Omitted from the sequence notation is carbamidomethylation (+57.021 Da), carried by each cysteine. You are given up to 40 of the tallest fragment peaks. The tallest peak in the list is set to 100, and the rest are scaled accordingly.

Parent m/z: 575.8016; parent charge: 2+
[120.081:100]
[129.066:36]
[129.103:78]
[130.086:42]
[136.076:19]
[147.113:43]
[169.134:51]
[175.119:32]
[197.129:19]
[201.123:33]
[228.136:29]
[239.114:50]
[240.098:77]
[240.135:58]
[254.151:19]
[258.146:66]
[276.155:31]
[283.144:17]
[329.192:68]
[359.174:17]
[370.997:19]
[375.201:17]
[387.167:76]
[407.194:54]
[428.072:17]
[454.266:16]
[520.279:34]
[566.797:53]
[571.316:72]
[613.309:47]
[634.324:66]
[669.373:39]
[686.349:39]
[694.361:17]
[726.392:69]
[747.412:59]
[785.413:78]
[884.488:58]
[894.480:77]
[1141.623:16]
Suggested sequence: QQFLNLMEK [confident, 99%]
Modifications: none; Molecular formula: C51H83N13O15S; Monoisotopic mass: 1149.5852 Da; Mass error: +3.0 ppm; Explained intensity: 60%; Bonds covered: 7 of 8
Identified fragments:
Imm-F	120.081
y1-H2O	129.103
y1-NH3	130.086
y1	147.113
LN internal	228.136
b2-H2O	239.114
b2-NH3	240.098
y2-H2O	258.146
y2	276.155
NLM internal	359.174
FLN internal	375.201
b3-NH3	387.167
y3	407.194
y4	520.279
prec-H2O^2	566.797
b5-H2O	613.309
y5	634.324
b6-H2O	726.392
y6	747.412
y7	894.480

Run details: The sample was prepared from Homo sapiens. Precursors were fragmented using HCD.